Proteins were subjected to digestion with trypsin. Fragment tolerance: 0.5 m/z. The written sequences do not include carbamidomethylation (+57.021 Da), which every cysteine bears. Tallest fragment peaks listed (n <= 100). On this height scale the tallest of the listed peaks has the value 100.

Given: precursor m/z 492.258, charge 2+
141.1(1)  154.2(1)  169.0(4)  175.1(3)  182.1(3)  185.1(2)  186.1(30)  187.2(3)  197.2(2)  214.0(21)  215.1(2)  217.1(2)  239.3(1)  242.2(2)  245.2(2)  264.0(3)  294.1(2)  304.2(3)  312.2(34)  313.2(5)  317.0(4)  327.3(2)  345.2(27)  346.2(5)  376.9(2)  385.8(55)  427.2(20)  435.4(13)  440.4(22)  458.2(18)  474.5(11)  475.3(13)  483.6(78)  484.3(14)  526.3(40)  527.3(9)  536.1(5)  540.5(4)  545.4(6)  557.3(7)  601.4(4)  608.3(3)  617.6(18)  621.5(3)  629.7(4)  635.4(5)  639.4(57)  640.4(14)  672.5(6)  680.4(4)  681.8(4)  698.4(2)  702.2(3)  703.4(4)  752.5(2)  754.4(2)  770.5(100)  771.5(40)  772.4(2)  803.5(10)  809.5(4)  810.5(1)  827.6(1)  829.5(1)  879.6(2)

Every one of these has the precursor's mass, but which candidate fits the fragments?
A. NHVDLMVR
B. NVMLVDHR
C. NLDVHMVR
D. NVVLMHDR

Pick B, NVMLVDHR. Matching b and y ions: 4 for A, 15 for B, 3 for C and 9 for D.

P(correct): 99%
Peaks accounted for:
y1: 175.1
y2: 312.2
y3: 427.2
y4: 526.3
y5: 639.4
y6: 770.5
y6++: 385.8
y7++: 435.4
b2: 214.0
b3: 345.2
b4: 458.2
b5: 557.3
b6: 672.5
b7: 809.5
b2-NH3: 197.2
b4-H2O: 440.4
a2: 186.1
prec-H2O++: 483.6
y4 isotope: 527.3
y5 isotope: 640.4
y6 isotope: 771.5
b7 isotope: 810.5